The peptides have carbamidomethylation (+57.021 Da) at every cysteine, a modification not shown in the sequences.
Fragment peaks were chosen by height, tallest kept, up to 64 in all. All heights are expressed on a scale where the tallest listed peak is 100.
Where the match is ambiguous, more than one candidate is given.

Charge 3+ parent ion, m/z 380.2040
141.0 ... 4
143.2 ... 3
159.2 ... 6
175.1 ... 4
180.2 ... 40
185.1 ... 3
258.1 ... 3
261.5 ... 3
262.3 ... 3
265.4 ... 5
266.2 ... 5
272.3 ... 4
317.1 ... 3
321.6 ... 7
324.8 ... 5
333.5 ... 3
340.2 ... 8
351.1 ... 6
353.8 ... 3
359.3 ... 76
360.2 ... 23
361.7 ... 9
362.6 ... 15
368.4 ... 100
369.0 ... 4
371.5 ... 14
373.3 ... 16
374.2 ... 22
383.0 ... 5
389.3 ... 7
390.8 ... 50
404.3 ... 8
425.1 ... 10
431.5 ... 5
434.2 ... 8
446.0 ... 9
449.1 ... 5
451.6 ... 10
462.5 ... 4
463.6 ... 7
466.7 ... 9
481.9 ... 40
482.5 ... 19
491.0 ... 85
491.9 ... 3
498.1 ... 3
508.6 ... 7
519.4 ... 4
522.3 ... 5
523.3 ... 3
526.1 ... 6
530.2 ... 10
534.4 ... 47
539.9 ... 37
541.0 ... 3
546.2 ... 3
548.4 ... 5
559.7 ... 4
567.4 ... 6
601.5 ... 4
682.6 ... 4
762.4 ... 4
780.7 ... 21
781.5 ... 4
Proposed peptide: ASNLHTGVPSR
Certainty: favoured
Competing matches: VTGTGHVQSPR [outside chance]
Measured neutral mass: 1137.590 Da
Ion assignments, taking the likeliest candidate:
  159.2 b2+
  175.1 y1+
  180.2 y3++
  359.3 y3+
  360.2 y3+ isotope
  368.4 y7-H2O++ or b4-H2O+
  374.2 parent-H2O+++
  390.8 b8++
  434.2 y8++
  481.9 y9-H2O++
  491.0 y9++
  534.4 y10++

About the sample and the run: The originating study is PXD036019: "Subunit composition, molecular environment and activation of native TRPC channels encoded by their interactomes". The study's record names Mus musculus and Rattus norvegicus. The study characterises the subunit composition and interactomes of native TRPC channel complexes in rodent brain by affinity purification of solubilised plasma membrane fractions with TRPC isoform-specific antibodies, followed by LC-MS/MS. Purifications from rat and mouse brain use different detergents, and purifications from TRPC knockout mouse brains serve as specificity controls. Experimental condition: material: brain plasma membrane-enriched fraction; genotype: wild type; extract: solubilised in ComplexioLyte CL-47. Proteins were proteolysed with trypsin. Fragment m/z values are accurate only to about 0.5.